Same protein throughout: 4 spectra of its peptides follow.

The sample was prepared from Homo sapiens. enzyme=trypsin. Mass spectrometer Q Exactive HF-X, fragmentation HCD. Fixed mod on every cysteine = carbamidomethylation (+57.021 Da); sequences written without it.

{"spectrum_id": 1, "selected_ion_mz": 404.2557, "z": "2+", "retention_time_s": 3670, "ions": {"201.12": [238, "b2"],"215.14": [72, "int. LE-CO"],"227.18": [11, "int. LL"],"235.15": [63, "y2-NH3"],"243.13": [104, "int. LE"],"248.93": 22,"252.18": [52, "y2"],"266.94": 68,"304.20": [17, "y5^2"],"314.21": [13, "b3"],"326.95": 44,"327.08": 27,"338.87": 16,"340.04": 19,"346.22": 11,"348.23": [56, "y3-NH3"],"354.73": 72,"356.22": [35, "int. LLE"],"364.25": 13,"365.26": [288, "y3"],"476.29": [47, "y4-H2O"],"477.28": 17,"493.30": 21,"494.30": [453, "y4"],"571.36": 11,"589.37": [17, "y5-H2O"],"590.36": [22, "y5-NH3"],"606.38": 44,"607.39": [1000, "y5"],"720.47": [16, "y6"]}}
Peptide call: SLLELAR[Label:13C(6)], probability 0.99

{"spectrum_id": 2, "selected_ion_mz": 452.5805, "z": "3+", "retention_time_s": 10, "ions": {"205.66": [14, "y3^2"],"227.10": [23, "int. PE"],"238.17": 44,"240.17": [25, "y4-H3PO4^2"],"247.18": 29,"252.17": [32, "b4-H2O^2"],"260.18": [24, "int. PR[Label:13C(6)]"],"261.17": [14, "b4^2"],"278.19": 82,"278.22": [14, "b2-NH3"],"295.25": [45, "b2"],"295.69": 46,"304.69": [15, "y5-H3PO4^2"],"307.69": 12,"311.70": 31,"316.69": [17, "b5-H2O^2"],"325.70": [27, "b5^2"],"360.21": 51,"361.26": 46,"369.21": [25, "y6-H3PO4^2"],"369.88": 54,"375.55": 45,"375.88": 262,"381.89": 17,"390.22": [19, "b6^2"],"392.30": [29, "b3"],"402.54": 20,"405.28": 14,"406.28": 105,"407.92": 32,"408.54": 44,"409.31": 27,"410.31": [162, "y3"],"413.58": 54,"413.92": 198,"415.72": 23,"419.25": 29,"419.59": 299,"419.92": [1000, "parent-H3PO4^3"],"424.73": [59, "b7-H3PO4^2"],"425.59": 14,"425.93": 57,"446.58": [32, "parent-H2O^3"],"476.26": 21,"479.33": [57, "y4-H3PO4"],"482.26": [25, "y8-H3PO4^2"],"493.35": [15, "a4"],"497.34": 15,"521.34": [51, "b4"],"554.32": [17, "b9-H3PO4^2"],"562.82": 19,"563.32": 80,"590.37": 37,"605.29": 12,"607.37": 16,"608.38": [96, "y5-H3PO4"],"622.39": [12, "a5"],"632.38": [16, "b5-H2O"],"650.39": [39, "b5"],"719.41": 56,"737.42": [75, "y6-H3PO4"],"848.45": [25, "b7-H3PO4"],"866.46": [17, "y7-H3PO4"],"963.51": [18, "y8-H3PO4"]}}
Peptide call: R[Label:13C(6)]K[Label:2H(4)]PEEES[Phospho]PR[Label:13C(6)]K[Label:2H(4)], probability 0.90

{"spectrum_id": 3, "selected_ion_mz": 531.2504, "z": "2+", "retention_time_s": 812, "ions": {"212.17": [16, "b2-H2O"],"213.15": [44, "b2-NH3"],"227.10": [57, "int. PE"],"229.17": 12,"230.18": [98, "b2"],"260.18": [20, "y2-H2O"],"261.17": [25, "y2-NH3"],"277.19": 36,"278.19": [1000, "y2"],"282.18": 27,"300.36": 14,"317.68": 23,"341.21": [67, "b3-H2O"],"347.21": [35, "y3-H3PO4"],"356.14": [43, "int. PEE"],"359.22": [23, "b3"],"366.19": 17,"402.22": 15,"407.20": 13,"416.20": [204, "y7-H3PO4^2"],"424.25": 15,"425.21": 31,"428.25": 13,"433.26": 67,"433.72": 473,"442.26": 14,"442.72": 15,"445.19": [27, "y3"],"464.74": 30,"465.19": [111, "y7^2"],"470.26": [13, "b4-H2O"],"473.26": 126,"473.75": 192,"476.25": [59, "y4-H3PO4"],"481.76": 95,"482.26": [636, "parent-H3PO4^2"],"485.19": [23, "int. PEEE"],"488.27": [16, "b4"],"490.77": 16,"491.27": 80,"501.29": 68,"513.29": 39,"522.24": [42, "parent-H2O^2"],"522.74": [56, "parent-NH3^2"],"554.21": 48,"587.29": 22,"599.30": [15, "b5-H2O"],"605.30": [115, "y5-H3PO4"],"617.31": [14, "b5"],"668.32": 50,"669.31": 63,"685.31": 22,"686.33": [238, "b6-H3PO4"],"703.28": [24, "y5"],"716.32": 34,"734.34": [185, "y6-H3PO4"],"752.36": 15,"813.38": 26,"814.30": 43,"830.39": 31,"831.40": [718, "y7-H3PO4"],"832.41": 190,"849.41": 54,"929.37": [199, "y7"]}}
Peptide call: K[Label:2H(4)]PEEES[Phospho]PR[Label:13C(6)], probability 0.99

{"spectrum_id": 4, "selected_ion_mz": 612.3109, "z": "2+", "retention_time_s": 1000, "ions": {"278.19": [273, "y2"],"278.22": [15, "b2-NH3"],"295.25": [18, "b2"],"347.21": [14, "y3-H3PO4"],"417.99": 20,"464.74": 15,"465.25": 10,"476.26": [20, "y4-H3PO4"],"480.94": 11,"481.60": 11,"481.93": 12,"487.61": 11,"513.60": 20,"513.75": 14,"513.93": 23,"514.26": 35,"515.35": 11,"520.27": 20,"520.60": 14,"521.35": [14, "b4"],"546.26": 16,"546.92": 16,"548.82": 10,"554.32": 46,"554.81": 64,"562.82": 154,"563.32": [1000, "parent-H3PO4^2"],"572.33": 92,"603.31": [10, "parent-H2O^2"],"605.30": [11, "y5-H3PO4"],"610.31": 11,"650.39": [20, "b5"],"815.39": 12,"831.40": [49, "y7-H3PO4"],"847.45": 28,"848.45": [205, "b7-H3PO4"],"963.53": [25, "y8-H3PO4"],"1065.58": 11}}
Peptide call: R[Label:13C(6)]K[Label:2H(4)]PEEES[Phospho]PR[Label:13C(6)], probability 0.99

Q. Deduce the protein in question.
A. Nuclear autoantigenic sperm protein (NASP, P49321).

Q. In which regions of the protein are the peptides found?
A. SLLELAR (94-100), RKPEEESPR (720-728), RKPEEESPRK (720-729), KPEEESPR (721-728).

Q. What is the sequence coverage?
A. 17 of 788 residues (2%).